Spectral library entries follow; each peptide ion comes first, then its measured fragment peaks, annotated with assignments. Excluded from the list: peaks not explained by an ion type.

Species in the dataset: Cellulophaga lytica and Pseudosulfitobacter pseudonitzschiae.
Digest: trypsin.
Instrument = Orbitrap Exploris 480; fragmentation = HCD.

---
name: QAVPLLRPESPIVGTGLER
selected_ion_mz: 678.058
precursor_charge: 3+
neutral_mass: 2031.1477
moz: [101.07, 172.11, 175.12, 182.09, 183.08, 183.15, 200.10, 211.14, 281.16, 282.14, 299.17, 471.27, 474.27, 575.32, 632.34, 672.05, 705.89, 731.40, 762.43, 818.97, 858.50, 858.99, 867.50, 917.04, 941.54, 952.55, 1028.57, 1074.59, 1254.67, 1284.73]
i: [1, 4, 2, 9, 2, 1, 11, 1, 6, 3, 11, 1, 2, 2, 10, 22, 2, 8, 4, 4, 2, 2, 100, 17, 2, 4, 1, 3, 3, 1]
ion: ["a1+", "a2+", "y1+", "b2-H2O+", "b2-NH3+", "int PL-CO", "b2+", "int PL", "b3-H2O+", "b3-NH3+", "b3+", "y9++", "y4+", "y5+", "y6+", "precursor-H2O+++", "y13++", "y7+", "y14++", "y15++", "y16-H2O++", "y16-NH3++", "y16++", "y17++", "y9+", "y18++", "y10+", "b10-NH3+", "y12+", "b12-NH3+"]
Confidence: 0.99

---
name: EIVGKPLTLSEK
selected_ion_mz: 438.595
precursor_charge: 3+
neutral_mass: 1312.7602
moz: [102.06, 129.10, 130.09, 147.11, 183.15, 186.12, 201.12, 211.14, 215.14, 225.12, 243.13, 258.15, 276.16, 285.19, 312.19, 324.19, 342.20, 357.88, 363.19, 385.22, 394.23, 458.28, 476.27, 477.79, 486.79, 512.31, 527.31, 536.33, 577.32, 606.36, 641.35, 690.41, 719.44, 769.45, 787.46, 972.58]
i: [3, 67, 4, 7, 4, 41, 19, 3, 31, 5, 4, 3, 2, 5, 3, 2, 2, 3, 16, 2, 24, 8, 12, 3, 18, 2, 2, 24, 18, 3, 3, 7, 2, 9, 100, 4]
ion: ["a1+", "y1-H2O+", "y1-NH3+", "y1+", "int PL-CO", "int GK", "int LS", "int PL", "a2+", "b2-H2O+", "b2+", "y2-H2O+", "y2+", "int VGK", "int PLT", "b3-H2O+", "b3+", "y10+++", "y3+", "y7-H2O++", "y7++", "y8++", "y4+", "y9-H2O++", "y9++", "int PLTLS", "b5+", "y10++", "y5+", "b6-H2O+", "int PLTLSE", "y6+", "b7-H2O+", "y7-H2O+", "y7+", "y9+"]
Confidence: 0.99